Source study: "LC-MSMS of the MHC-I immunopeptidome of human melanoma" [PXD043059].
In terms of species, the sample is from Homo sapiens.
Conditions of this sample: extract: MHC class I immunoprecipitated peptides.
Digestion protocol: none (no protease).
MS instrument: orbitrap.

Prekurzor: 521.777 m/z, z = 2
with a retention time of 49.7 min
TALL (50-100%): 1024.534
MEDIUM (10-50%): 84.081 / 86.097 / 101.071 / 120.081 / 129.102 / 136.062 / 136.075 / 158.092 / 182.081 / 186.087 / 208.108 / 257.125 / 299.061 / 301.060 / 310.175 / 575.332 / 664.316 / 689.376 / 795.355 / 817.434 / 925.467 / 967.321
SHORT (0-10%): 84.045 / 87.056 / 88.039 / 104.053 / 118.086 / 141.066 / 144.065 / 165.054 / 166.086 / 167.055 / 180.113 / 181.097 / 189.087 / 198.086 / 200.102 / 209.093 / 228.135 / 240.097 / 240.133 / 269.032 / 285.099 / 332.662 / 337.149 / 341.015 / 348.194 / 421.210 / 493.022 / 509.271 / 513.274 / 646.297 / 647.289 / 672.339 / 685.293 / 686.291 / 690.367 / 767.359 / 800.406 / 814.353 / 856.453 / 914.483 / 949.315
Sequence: QPQNGRMLV - very strong, 99%
Mods: none; Theoretical neutral mass: 1041.5389 Da; Source protein: Probable E3 ubiquitin-protein ligase DTX3 (DTX3, Q8N9I9); Residues: 213-221; Species: Homo sapiens; Residues the ladder does not order: G5-L8
Fragment assignments: 84.045 -> immonium Q-NH3, 86.097 -> immonium L/I, 87.056 -> immonium N, 101.071 -> a1, 104.053 -> immonium M, 118.086 -> y1, 208.108 -> b2-H2O, 209.093 -> b2-NH3, 332.662 -> b6-NH3^2, 337.149 -> b3-NH3, 575.332 -> y5, 664.316 -> b6-NH3, 689.376 -> y6, 795.355 -> b7-NH3, 800.406 -> y7-NH3, 817.434 -> y7, 914.483 -> y8, 925.467 -> b8